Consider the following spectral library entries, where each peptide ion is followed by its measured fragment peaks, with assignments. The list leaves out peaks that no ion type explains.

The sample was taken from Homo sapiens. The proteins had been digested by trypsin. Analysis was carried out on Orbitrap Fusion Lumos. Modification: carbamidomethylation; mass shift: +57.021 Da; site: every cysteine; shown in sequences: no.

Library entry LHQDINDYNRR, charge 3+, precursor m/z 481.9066
136.08	17	imm Y
175.12	61	y1
223.15	25	a2
251.15	66	b2
304.16	41	b5++
304.67	64	y4++
444.21	52	y10+++
444.55	82	y10+++ iso1
475.74	45	y7++
533.26	42	y8++
588.28	17	y9-H2O++
588.78	59	y9-NH3++
597.29	100	y9++
Conf.: 99%

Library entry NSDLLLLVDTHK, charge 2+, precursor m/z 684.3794
129.10	29	y1-H2O
147.11	36	y1
174.09	25	a2
184.07	14	b2-H2O
202.08	100	b2
284.17	37	y2
316.15	22	internal SDL
317.11	78	b3
385.22	34	y3
413.17	21	b4-NH3
430.19	49	b4
500.25	39	y4
543.28	21	b5
599.32	50	y5
712.40	70	y6
825.48	88	y7
938.56	69	y8
1051.65	17	y9
1166.67	25	y10
Conf.: 99%

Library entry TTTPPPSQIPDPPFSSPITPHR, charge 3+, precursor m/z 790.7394
175.12	14	y1
185.09	17	b2-H2O
213.09	18	internal PD
286.14	21	b3-H2O
360.71	13	y6++
409.23	15	y3
510.28	9	y4
569.80	8	y10++
609.32	11	y11-H2O++
618.33	100	y11++
620.34	33	internal PPPSQI
664.32	8	b7-H2O
720.41	43	y6
807.44	15	y7
894.48	37	y8
985.51	24	y18++
1034.04	19	y19++
1041.54	19	y9
1138.59	34	y10
1235.65	74	y11
1447.73	11	y13
Conf.: 99%

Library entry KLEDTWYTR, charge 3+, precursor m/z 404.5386
112.09	5	imm R-NH3
136.08	73	imm Y
158.09	11	y1-NH3
159.09	99	imm W
175.12	59	y1
217.08	5	internal DT
258.16	19	y2-H2O
259.14	7	y2-NH3
265.12	6	internal YT
276.17	35	y2
304.64	6	y4-NH3++
371.23	9	b3
421.21	5	y3-H2O
439.23	100	y3
486.25	9	b4
569.29	12	b5-H2O
587.30	9	b5
708.35	53	y5-H2O
Conf.: 99%

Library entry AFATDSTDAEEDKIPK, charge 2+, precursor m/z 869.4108
145.10	7	internal AT-CO
147.11	10	y1
155.08	6	internal AT-H2O
173.09	8	internal AT
191.12	66	a2
217.08	7	internal TD
219.11	63	b2
226.15	17	y2-H2O
244.17	100	y2
270.11	9	internal ATD-H2O
286.10	5	internal TDS-H2O
288.12	4	internal ATD
290.15	23	b3
304.11	6	internal TDS
357.25	8	y3
373.18	8	b4-H2O
375.15	6	internal ATDS
391.20	5	b4
445.16	5	internal DAEE
485.34	8	y4
488.21	8	b5-H2O
600.38	7	y5
724.84	13	y13++
729.42	7	y6
751.36	7	y14-H2O++
760.36	10	y14++
809.32	5	b8
858.45	10	y7
860.41	7	precursor-H2O++
929.49	17	y8
991.39	5	b10-H2O
1044.52	17	y9
1145.56	16	y10
1232.60	25	y11
1347.61	24	y12
1363.55	5	b13-H2O
1448.67	16	y13
1476.63	6	b14-H2O
1477.62	7	b14-NH3
1494.66	18	b14
1519.72	14	y14
Conf.: 99%